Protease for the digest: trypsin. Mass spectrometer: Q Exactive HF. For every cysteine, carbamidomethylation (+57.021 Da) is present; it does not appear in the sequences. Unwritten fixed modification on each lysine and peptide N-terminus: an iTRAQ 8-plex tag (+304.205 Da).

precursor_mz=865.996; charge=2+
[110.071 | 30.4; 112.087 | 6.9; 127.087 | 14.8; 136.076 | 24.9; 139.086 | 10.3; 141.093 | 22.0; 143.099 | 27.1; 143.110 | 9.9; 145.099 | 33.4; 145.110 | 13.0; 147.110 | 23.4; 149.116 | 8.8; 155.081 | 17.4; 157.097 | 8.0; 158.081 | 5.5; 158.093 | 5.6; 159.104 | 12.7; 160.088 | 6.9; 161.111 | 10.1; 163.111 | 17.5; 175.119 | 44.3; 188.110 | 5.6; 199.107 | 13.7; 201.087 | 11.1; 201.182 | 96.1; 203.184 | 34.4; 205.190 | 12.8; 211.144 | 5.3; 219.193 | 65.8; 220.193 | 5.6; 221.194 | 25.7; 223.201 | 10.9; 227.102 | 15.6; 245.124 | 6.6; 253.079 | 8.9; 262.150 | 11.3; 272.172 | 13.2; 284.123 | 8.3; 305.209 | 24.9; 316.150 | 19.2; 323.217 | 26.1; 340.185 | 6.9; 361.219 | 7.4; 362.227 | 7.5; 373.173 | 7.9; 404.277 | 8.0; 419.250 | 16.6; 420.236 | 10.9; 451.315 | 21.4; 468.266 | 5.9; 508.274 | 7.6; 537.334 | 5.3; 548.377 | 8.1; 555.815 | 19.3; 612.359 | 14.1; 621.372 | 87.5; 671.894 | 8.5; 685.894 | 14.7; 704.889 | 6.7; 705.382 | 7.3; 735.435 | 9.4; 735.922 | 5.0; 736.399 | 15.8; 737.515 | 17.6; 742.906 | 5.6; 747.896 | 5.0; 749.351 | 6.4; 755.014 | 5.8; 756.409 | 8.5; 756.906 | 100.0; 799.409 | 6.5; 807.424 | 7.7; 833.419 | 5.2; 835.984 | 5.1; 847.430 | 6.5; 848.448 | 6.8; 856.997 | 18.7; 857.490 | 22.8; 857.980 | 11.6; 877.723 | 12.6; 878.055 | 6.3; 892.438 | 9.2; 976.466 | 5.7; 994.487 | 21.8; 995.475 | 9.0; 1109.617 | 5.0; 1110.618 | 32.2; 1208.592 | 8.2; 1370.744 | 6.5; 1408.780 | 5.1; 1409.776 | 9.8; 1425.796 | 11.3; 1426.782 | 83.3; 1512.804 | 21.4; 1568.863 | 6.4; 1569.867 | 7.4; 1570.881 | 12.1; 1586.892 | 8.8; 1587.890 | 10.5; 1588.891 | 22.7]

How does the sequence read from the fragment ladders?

Precursor: m/z 865.996; charge: 2+; neutral mass: 1729.977 Da.

We read the y series from the C-terminus, starting from water plus a proton (19.018):
y1 175.119: +156.101 = R
y2 262.150: +87.031 = S
y3 361.219: +99.069 = V
y5 621.372: +260.153 = a gap that fits F + L/I (order open)
y6 736.399: +115.027 = D
y8 994.487: +258.088 = a gap consistent with E + E
The last y ion falls 736.50 short of MH+, which corresponds to K(+304.21) with the terminal +304.21

Series: b; read from: N-terminus; start: a proton (1.007):
b1 737.515: +736.508 = K(+304.21) with the terminal +304.21
b? 1110.618: +373.103 = unidentified residues

Sequence with mass gaps: K[gap 258.088]D[gap 260.153]VSR.

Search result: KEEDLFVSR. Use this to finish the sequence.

258.088 Da is EE, whose residues add up to 258.085.
260.153 Da is LF, whose residues add up to 260.152.
The peptide's calculated mass is 1729.982 Da.

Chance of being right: 0.99
Fragment assignments: y5 at 621.372 | y1 at 175.119 | b4 at 1110.618 | p-NH3++ at 857.490 | y8 at 994.487 | b4++ at 555.815 | p-H2O++ at 856.997 | b1 at 737.515 | y6 at 736.399 | b6++ at 685.894 | b5++ at 612.359 | y2 at 262.150 | b7++ at 735.435 | y3 at 361.219 | immonium R-NH3 at 112.087 | y2-NH3 at 245.124 | y7-H2O at 847.430 | y8-H2O at 976.466 | y1-NH3 at 158.093